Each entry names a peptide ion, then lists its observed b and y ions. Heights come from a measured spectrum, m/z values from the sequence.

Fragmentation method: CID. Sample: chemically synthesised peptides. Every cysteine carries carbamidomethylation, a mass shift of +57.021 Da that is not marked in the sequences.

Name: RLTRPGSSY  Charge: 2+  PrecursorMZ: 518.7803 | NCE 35
182.081 4 y1
264.174 1 b4²⁺
269.113 5 y2
341.211 1 b6²⁺
371.240 3 b3
384.727 4 b7²⁺
413.167 2 y4
428.243 6 b8²⁺
510.219 100 y5
527.341 4 b4
666.321 1 y6
767.368 8 y7
768.448 3 b7
880.452 9 y8

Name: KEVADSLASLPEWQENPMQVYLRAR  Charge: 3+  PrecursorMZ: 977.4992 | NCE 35
339.706 3 y5²⁺
357.213 4 b3
428.250 4 b4
453.269 1 y7²⁺
507.777 2 b10²⁺
515.341 2 y4
543.277 10 b5
567.316 4 y9²⁺
624.338 12 y10²⁺
630.309 2 b6
688.859 2 y11²⁺
713.864 2 b13²⁺
743.393 10 b7
752.888 3 y12²⁺
777.473 2 y6
814.430 11 b8
842.415 11 b15²⁺
845.928 29 y13²⁺
899.436 3 b16²⁺
901.463 7 b9
905.532 5 y7
910.449 7 y14²⁺
947.963 16 b17²⁺
958.975 92 y15²⁺
1013.483 2 b18²⁺
1014.547 15 b10
1015.517 36 y16²⁺
1036.572 2 y8
1059.033 80 y17²⁺
1077.512 2 b19²⁺
1094.552 95 y18²⁺
1111.599 2 b11
1127.046 2 b20²⁺
1133.625 3 y9
1151.094 34 y19²⁺
1194.610 100 y20²⁺
1208.578 1 b21²⁺
1240.642 4 b12
1247.668 3 y10
1252.124 49 y21²⁺
1265.120 2 b22²⁺
1287.642 64 y22²⁺
1401.698 48 y24²⁺
1683.822 1 b15

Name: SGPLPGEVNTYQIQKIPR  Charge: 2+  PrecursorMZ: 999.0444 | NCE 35
355.198 2 b4
385.256 5 y3
513.351 4 y4
638.314 2 b7
641.409 9 y5
680.391 2 y11²⁺
737.383 4 b8
744.912 1 y12²⁺
754.493 5 y6
821.949 100 y14²⁺
851.426 1 b9
882.552 7 y7
927.018 16 y16²⁺
952.473 1 b10
955.528 3 y17²⁺
1045.615 6 y8
1115.537 2 b11
1146.663 6 y9
1243.595 3 b12
1260.706 14 y10
1356.679 2 b13
1359.774 10 y11
1484.738 1 b14
1488.817 2 y12
1545.838 3 y13
1612.833 3 b15
1642.891 25 y14
1725.917 5 b16

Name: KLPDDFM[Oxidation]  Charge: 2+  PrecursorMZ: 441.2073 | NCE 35
166.053 15 y1
242.186 46 b2
313.122 22 y2
339.239 4 b3
428.149 5 y3
454.266 4 b4
543.176 8 y4
569.293 22 b5
640.228 100 y5
716.361 33 b6
753.312 1 y6

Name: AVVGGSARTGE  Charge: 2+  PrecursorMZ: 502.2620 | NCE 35
171.113 9 b2
205.082 2 y2
270.181 11 b3
306.130 6 y3
327.203 7 b4
339.164 1 y7²⁺
384.224 5 b5
400.225 2 b9²⁺
417.209 100 y9²⁺
428.735 5 b10²⁺
462.231 8 y4
466.743 4 y10²⁺
471.256 12 b6
533.268 12 y5
542.293 3 b7
620.300 9 y6
677.321 19 y7
698.394 8 b8
734.343 46 y8
799.442 3 b9
833.411 29 y9
856.464 3 b10

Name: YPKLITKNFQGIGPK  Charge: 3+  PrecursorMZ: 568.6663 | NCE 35
244.166 5 y2
261.123 10 b2
300.179 1 y6²⁺
301.187 10 y3
358.721 2 b6²⁺
373.713 3 y7²⁺
389.218 8 b3
414.271 7 y4
422.768 10 b7²⁺
430.735 5 y8²⁺
471.293 36 y5
479.790 20 b8²⁺
494.782 10 y9²⁺
502.302 21 b4
545.306 25 y10²⁺
553.324 32 b9²⁺
599.351 20 y6
601.848 32 y11²⁺
615.386 11 b5
617.353 7 b10²⁺
645.864 6 b11²⁺
658.390 62 y12²⁺
702.406 9 b12²⁺
716.434 18 b6
722.438 100 y13²⁺
730.917 14 b13²⁺
746.420 43 y7
770.964 60 y14²⁺
779.443 8 b14²⁺
844.529 17 b7
860.462 43 y8
988.557 3 y9
1089.605 5 y10

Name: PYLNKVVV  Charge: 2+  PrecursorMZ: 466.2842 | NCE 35
217.155 17 y2
261.123 22 b2
358.211 13 b6²⁺
374.207 8 b3
407.745 100 b7²⁺
444.318 15 y4
488.250 7 b4
558.361 13 y5
616.345 10 b5
671.445 42 y6
715.414 30 b6
814.482 30 b7
834.508 8 y7

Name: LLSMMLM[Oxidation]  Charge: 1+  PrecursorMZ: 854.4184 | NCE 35
279.137 11 y2
314.207 5 b3
410.178 25 y3
445.248 50 b4
541.218 24 y4
576.288 67 b5
628.250 45 y5
689.372 100 b6
741.334 32 y6

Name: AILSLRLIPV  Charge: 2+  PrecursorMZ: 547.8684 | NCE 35
215.139 42 y2
441.307 6 y4
455.808 2 y8²⁺
489.329 4 b9²⁺
767.514 3 b7
880.598 100 b8